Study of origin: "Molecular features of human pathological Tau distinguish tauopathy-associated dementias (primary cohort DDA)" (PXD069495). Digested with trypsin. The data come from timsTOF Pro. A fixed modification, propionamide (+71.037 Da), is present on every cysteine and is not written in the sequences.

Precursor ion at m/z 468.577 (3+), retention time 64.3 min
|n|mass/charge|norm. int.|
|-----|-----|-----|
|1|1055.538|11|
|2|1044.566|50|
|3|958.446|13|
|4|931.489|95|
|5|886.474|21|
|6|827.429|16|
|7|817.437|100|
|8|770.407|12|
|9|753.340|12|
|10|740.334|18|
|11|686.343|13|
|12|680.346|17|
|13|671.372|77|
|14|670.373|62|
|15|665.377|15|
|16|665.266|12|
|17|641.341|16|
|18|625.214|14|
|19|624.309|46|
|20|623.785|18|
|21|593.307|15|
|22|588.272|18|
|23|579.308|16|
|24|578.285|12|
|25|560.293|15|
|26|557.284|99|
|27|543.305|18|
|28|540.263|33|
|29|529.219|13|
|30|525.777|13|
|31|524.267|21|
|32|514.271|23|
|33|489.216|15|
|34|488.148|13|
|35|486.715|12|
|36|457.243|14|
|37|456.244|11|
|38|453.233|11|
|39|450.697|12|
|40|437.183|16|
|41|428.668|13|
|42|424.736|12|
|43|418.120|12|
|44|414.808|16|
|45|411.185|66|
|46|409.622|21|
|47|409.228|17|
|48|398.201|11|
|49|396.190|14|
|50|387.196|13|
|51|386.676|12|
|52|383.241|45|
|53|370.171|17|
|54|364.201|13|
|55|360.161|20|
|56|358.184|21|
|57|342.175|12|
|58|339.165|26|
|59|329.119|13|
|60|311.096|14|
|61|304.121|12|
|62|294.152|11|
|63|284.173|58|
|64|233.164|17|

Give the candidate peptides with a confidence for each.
{"MVEINFLCVHK": 0.99}

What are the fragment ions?
y2 = 284.17, b3 = 360.16, y3 = 383.24, y6++ = 409.23, int CVH = 411.19, int VEIN = 456.24, y8-NH3++ = 514.27, int LCVH = 524.27, y4-NH3 = 540.26, y4 = 557.28, y5 = 670.37, y6 = 817.44, y7 = 931.49, y8 = 1044.57

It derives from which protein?
Glycylpeptide N-tetradecanoyltransferase 1 (NMT1, P30419), residues 242 to 252 (shared; other genes: 1).

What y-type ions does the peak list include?
y2, y3, y4, y5, y6, y7 and y8.